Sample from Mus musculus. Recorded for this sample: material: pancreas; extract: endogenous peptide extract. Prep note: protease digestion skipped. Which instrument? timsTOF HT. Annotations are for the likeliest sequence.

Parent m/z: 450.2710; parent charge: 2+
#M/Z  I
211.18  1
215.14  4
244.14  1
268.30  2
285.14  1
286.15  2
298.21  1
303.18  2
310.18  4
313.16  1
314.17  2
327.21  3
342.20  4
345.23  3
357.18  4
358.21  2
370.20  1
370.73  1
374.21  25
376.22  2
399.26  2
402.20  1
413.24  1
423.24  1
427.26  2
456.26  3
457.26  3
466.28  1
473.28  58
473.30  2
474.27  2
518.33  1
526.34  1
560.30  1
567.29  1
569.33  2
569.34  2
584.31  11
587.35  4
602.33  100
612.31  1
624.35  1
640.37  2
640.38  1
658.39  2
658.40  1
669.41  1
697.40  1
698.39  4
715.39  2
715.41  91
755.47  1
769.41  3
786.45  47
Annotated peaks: y(2)-17 at 286.15 | b(3) at 298.21 | y(2) at 303.18 | y(3)-17 at 357.18 | y(6)(2+) at 358.21 | y(3) at 374.21 | a(4) at 399.26 | internal-ALEV at 413.24 | b(4) at 427.26 | y(4)-17 at 456.26 | y(4) at 473.28 | y(5)-18 at 584.31 | y(5) at 602.33 | y(6)-18 at 697.40 | y(6)-17 at 698.39 | y(6) at 715.41 | y(7) at 786.45
Possible sequences:
1. LALEVARQ [0.99]
Monoisotopic mass: 898.5236 Da
Matched intensity: 83%
Bond coverage: 6 of 7
Protein: Insulin-1 (Ins1, P01325)
Residues: 78-85
Taxon: Mus musculus
Neutral mass: 898.527 Da
Stretches of unproven order: R7-Q8